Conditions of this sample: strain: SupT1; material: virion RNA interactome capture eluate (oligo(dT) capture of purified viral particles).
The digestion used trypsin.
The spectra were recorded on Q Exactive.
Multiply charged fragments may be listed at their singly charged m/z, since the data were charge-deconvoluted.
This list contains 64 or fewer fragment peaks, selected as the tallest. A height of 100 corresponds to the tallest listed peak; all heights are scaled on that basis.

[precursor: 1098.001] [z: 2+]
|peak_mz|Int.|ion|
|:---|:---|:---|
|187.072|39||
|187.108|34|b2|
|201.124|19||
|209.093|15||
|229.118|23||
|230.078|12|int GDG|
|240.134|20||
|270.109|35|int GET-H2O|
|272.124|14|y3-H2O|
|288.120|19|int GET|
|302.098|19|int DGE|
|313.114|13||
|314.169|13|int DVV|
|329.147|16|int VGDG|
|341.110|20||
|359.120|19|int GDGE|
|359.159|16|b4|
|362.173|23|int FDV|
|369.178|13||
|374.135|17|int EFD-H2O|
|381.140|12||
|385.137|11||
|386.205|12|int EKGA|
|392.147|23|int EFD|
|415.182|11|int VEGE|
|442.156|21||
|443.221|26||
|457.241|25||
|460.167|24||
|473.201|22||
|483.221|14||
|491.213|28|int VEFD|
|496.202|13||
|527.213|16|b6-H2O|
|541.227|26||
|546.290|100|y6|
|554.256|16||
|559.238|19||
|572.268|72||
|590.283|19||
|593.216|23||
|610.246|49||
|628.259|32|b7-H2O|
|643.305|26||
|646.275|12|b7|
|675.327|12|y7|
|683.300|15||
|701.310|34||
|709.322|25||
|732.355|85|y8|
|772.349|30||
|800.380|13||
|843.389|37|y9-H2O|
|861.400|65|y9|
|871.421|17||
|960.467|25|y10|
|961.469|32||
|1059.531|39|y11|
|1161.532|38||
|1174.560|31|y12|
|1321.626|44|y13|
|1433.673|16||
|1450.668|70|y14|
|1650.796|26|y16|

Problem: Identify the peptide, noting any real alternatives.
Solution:
  SVGDGETVEFDVVEGEKGAEAA: almost certain

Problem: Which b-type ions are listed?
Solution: b2, b4 and b7.

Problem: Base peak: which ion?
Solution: Ion y6 is the peak at m/z 546.290: the last 6 residues (KGAEAA), charge 1+.